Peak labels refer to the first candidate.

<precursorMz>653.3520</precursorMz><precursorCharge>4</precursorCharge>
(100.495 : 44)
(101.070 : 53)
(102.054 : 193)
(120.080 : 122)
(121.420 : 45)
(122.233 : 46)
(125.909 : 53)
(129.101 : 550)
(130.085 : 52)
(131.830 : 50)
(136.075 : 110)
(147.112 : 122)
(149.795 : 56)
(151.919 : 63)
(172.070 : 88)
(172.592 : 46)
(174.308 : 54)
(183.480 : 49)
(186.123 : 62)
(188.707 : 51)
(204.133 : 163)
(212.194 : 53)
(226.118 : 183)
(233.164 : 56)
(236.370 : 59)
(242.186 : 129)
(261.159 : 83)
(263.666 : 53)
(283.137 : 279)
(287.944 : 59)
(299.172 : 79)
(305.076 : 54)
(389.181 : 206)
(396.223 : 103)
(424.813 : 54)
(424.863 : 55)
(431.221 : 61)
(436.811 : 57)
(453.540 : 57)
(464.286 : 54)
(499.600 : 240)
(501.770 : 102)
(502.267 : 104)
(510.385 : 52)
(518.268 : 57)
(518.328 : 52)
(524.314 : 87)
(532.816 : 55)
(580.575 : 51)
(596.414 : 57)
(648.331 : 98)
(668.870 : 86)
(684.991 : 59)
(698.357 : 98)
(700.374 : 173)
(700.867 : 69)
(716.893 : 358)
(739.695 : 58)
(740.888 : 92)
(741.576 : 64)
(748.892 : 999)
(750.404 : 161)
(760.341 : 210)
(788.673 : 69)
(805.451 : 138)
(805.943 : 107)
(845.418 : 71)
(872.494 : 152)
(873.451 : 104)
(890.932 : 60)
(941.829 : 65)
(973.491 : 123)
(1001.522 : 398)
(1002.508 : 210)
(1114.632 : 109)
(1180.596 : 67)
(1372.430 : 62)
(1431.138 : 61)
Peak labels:
101.070 → immonium Q
102.054 → immonium E
120.080 → immonium F
129.101 → y1-H2O
130.085 → y1-NH3
136.075 → immonium Y
147.112 → y1
186.123 → y2-H2O
204.133 → y2
242.186 → b2
299.172 → internal GQL
389.181 → internal PQY
396.223 → internal LPGQ
464.286 → y4
499.600 → y13^3+
502.267 → internal PQYL
524.314 → internal PGQLK
698.357 → y6
700.374 → y12^2+
748.892 → y13^2+
805.451 → y14^2+
845.418 → y7
872.494 → b7
973.491 → y8
1001.522 → b8
1114.632 → b9
Plausible peptides:
- LKPQYLEELPGQLKQFSM[+15.9949]FLGK, probability 99%
Modifications: oxidation on M18 | Monoisotopic mass: 2609.3927 Da | Matched intensity: 52% | Backbone bonds with an ion: 11 of 21 | Species: Homo sapiens | Neutral mass: 2609.379 Da

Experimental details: The sample under study is from Homo sapiens. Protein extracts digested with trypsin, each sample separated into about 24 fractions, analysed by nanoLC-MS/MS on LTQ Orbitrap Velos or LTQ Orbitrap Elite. The digest was prepared with trypsin. Fragmentation: HCD.